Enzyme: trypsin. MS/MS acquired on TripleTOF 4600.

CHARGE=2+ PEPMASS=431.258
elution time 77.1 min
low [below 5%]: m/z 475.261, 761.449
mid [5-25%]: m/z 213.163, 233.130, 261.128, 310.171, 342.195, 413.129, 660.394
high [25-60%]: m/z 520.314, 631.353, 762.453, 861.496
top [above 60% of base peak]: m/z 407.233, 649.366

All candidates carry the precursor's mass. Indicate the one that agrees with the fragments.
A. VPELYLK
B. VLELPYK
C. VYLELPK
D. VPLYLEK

Choose B, VLELPYK. Matches (b and y ions) = 1 for A, 6 for B, 1 for C and 1 for D.

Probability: 0.99
Ions assigned:
213.16,b2
233.13,int(PY-CO)
261.13,int(PY)
310.17,y2
407.23,y3
520.31,y4
631.35,y5-H2O
649.37,y5
762.45,y6